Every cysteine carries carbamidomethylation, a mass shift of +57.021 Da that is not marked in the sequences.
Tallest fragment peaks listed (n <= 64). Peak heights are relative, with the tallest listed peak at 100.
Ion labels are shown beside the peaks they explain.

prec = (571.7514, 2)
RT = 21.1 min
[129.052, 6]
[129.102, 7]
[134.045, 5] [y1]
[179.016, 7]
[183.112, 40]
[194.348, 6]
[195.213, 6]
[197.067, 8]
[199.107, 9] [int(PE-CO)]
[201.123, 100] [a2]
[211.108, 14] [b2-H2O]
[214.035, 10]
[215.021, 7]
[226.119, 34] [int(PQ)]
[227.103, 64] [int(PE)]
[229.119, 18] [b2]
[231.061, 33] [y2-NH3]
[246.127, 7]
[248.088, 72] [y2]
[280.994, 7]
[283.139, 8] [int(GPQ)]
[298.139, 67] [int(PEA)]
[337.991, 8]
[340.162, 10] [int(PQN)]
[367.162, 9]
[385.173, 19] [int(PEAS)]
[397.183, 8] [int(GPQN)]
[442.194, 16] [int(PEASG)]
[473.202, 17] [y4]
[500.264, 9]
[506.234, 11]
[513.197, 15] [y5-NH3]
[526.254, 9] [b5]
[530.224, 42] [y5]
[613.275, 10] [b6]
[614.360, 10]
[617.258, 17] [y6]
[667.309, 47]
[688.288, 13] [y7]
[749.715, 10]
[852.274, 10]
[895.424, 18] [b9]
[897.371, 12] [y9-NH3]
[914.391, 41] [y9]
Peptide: EVPEASGPQND (prob. 0.99)
Modifications: none
Molecular formula: C46H71N13O21
Calculated mass: 1141.4887 Da
Intensity explained: 75%
Backbone bonds with an ion: 7 of 10
Neutral mass: 1141.488 Da

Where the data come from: Origin (species): Homo sapiens. The experiment used HCD for fragmentation.